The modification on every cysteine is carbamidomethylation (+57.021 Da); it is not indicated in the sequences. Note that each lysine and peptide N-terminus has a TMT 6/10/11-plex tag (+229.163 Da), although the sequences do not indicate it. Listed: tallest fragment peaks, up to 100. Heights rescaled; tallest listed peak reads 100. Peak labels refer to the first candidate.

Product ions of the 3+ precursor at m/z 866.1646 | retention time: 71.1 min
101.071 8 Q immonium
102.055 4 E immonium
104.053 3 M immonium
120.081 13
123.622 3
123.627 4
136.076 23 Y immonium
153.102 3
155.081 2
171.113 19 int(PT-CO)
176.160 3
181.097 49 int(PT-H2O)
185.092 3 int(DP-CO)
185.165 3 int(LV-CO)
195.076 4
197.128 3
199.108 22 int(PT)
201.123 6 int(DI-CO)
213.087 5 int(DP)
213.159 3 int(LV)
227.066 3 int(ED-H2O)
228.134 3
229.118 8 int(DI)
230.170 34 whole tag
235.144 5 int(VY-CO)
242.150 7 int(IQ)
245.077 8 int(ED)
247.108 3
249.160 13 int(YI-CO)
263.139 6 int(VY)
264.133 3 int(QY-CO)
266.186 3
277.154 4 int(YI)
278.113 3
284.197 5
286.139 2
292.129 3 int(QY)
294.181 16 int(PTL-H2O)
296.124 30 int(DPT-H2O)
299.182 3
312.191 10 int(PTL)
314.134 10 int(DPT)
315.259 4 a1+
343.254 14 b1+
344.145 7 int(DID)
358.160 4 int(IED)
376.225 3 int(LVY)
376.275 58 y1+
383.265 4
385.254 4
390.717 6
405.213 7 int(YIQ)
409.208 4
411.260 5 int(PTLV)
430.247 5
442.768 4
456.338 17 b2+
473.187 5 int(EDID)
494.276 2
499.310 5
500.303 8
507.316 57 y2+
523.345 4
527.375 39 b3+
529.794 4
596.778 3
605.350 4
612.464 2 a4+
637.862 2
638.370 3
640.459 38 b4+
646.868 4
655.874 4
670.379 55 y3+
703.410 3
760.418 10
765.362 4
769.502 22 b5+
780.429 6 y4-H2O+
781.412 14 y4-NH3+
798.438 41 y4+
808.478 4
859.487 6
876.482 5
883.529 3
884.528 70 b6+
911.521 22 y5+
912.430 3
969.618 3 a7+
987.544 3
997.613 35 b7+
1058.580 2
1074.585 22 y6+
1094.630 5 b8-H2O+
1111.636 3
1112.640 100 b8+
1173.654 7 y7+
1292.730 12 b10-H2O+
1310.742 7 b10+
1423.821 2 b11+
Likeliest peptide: LLAIEDIDPTLVYIQYMK - 0.99
Chemical formula: C116[13C]8H200N22[15N]2O33S | Theoretical neutral mass: 2595.4639 Da | Error: +3.1 ppm | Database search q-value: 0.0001 | Protein match: Cleavage stimulation factor subunit 3 (CSTF3, Q12996) | Neutral mass: 2595.472 Da

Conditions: The specimen is from Homo sapiens. Sample conditions: strain: A549; material: cells; time: 3 days after transfection; medium: DMEM with 10% fetal calf serum; mixed conditions: siControl and siKMT9alpha knock-down, 4 replicates each. Protein cleavage by trypsin. Instrument: Q Exactive (fragmentation by HCD).